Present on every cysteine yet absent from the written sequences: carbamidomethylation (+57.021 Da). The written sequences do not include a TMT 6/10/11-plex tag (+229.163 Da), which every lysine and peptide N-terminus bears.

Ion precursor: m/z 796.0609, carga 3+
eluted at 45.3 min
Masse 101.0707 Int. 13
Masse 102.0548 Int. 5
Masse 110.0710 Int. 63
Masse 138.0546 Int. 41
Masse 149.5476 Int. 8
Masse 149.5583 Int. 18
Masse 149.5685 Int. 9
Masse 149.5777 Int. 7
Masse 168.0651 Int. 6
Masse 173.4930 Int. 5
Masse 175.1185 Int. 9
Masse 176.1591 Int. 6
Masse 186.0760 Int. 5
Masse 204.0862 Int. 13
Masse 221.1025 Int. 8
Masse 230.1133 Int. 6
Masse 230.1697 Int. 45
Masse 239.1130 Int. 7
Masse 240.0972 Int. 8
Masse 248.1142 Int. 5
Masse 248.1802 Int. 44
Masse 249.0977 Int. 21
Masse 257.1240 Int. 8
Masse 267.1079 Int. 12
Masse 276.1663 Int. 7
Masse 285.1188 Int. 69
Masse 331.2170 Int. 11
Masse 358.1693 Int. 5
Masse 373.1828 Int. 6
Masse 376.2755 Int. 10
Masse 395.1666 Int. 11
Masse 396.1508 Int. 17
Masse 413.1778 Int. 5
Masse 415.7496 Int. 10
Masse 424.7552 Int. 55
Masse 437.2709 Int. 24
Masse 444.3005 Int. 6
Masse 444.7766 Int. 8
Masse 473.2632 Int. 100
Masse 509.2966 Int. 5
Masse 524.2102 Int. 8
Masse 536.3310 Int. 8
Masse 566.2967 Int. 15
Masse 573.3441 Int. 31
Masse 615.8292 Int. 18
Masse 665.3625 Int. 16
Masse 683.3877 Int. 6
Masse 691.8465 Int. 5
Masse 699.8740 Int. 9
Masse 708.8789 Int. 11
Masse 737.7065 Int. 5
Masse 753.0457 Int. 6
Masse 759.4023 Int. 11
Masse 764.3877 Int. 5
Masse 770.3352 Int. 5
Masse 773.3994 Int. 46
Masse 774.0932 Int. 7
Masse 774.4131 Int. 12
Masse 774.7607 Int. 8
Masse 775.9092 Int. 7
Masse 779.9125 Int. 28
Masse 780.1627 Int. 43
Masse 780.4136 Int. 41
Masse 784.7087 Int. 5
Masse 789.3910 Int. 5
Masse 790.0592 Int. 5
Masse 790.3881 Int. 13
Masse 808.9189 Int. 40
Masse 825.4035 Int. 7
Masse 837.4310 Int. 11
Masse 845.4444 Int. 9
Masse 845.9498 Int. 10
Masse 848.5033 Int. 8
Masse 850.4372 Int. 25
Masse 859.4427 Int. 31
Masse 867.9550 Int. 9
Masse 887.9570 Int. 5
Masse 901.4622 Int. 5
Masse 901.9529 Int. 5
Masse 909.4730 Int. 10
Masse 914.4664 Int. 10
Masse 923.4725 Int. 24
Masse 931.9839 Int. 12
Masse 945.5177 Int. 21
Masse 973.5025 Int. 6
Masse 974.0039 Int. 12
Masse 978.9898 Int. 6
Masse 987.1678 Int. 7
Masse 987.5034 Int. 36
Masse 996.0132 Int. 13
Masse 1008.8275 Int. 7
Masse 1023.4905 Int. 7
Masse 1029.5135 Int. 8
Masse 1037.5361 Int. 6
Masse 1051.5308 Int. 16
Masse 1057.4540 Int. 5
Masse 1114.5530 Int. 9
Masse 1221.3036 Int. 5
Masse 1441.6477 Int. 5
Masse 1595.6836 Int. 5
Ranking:
1. TIETRDGEVVSEATQQQHE, almost certain
Modifications: only the fixed ones; Chemical formula: C95[13C]4H161N28[15N]O39; Error: -0.1 ppm; Bond coverage: 15 of 18; Precursor neutral mass: 2385.161 Da; Termini: one end was not made by the enzyme
Labelled peaks: 101.0707 [Q immonium], 102.0548 [E immonium], 110.0710 [H immonium], 230.1133 [int TQ], 230.1697 [intact tag], 257.1240 [int QQ], 267.1079 [y(2)-H2O], 285.1188 [y(2)], 331.2170 [b(1)], 358.1693 [int TQQ], 373.1828 [int TRD], 395.1666 [y(3)-H2O], 396.1508 [y(3)-NH3], 413.1778 [y(3)], 415.7496 [b(5)²⁺], 444.3005 [b(2)], 473.2632 [b(6)²⁺], 524.2102 [y(4)-NH3], 566.2967 [b(8)²⁺], 573.3441 [b(3)], 615.8292 [b(9)²⁺], 665.3625 [b(10)²⁺], 699.8740 [b(11)-H2O²⁺], 708.8789 [b(11)²⁺], 764.3877 [b(12)-H2O²⁺], 770.3352 [y(6)], 773.3994 [b(12)²⁺], 790.0592 [precursor-H2O³⁺], 790.3881 [precursor-NH3³⁺], 808.9189 [b(13)²⁺], 850.4372 [b(14)-H2O²⁺], 859.4427 [b(14)²⁺], 914.4664 [b(15)-H2O²⁺], 923.4725 [b(15)²⁺], 945.5177 [b(6)], 978.9898 [b(16)-NH3²⁺], 987.5034 [b(16)²⁺], 1051.5308 [b(17)²⁺], 1057.4540 [y(9)], 1114.5530 [b(8)-NH3], 1441.6477 [y(13)]

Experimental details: Source species: Sus scrofa domesticus. Sample conditions: strain: Large White; material: myocardial tissue. Protein cleavage by trypsin. Tandem mass spectra were obtained on Orbitrap Fusion by means of HCD fragmentation.